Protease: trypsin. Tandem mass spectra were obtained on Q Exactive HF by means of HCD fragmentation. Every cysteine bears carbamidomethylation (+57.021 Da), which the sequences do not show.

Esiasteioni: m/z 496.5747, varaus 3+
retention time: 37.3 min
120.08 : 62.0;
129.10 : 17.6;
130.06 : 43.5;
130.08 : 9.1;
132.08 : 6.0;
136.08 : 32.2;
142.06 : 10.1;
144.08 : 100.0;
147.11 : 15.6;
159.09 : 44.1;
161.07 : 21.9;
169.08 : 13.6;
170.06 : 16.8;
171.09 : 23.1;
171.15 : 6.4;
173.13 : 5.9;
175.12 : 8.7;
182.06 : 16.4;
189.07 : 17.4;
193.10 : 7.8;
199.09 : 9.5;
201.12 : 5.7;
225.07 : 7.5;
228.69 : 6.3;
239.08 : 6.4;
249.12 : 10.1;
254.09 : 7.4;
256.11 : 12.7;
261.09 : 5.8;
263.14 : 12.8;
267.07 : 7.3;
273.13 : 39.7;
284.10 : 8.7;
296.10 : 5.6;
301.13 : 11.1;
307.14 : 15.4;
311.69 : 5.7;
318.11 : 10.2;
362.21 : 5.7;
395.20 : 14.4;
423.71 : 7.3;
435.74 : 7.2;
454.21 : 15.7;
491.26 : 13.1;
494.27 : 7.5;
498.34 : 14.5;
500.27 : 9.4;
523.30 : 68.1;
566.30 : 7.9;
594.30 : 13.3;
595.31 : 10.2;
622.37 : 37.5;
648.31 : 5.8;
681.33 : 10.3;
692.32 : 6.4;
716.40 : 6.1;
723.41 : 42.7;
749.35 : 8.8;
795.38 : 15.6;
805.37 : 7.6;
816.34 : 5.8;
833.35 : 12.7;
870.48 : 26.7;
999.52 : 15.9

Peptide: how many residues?
12 amino acid residues.

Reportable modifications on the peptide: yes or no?
No, none to report.

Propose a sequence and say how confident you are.
NWGMEFTVGYRK (firm)

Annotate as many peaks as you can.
[(147.11, "y1"), (523.30, "y4"), (622.37, "y5"), (311.69, "y5++"), (723.41, "y6"), (362.21, "y6++"), (870.48, "y7"), (435.74, "y7++"), (999.52, "y8"), (500.27, "y8++"), (594.30, "y10++"), (301.13, "b2"), (129.10, "y1-H2O"), (130.08, "y1-NH3"), (491.26, "y8-H2O++"), (284.10, "b2-NH3"), (273.13, "a2"), (161.07, "internal-GM-CO"), (173.13, "internal-TV-CO"), (189.07, "internal-GM"), (201.12, "internal-TV"), (249.12, "internal-FT"), (261.09, "internal-ME"), (318.11, "internal-GME"), (120.08, "immonium F"), (136.08, "immonium Y"), (159.09, "immonium W")]